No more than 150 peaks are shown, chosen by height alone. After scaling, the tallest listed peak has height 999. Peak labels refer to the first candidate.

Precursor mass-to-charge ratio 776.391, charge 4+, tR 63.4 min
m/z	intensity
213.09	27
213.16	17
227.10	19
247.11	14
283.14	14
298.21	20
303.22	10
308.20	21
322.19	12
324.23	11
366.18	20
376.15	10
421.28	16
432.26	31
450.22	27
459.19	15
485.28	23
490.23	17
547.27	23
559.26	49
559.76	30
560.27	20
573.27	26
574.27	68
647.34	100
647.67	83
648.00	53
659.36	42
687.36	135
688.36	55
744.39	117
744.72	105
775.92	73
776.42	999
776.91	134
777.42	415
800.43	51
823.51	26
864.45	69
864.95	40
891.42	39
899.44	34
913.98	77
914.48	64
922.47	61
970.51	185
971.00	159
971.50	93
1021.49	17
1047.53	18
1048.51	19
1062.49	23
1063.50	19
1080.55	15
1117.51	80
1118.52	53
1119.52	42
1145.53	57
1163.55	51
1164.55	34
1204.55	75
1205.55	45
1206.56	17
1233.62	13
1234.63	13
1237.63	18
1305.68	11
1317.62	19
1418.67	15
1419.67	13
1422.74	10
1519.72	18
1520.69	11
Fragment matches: internal-PD = 213.09 | internal-PE = 227.10 | y2 = 303.22 | internal-PPL = 308.20 | b3 = 322.19 | internal-PLL = 324.23 | internal-HLD = 366.18 | internal-PDY = 376.15 | internal-PPLL = 421.28 | y3 = 432.26 | b8++ = 450.22 | y4 = 547.27 | y9++ = 559.26 | y9++ iso1 = 559.76 | y9++ iso2 = 560.27 | b10-H2O++ = 573.27 | b5 = 574.27 | y17+++ = 647.34 | y17+++ iso1 = 647.67 | y17+++ iso2 = 648.00 | a6 = 659.36 | b6 = 687.36 | b6 iso1 = 688.36 | y15-H2O++ = 864.45 | y15-H2O++ iso1 = 864.95 | y7 = 891.42 | b8 = 899.44 | y17++ = 970.51 | y17++ iso1 = 971.00 | y17++ iso2 = 971.50 | b9 = 1062.49 | b9 iso1 = 1063.50 | y9 = 1117.51 | y9 iso1 = 1118.52 | y9 iso2 = 1119.52 | b10-H2O = 1145.53 | b10 = 1163.55 | b10 iso1 = 1164.55 | y10 = 1204.55 | y10 iso1 = 1205.55 | y10 iso2 = 1206.56 | y11 = 1317.62 | y12 = 1418.67 | y12 iso1 = 1419.67 | y13 = 1519.72
Hits:
1. AHLDHIPDYTPPLLTTISPEQESDERK (0.99)
Modified residues: none
Theoretical neutral mass: 3101.5306 Da
Source protein: CLK4-associating serine/arginine rich protein (Clasrp, Q8CFC7)
Measured neutral mass: 3101.535 Da
Stretches of unproven order: A1-L3, D4-H5, P7-D8, P11-L14, P19-E20, Q21-S23, R26-K27

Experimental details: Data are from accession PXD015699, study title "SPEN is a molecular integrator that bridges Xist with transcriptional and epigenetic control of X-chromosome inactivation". The sample under study is from Mus musculus. Sample details: material: nuclear extract; extract: GFP-trap immunoprecipitate. Proteins were proteolysed with trypsin. MS instrument: Q Exactive HF-X | fragmentation: HCD.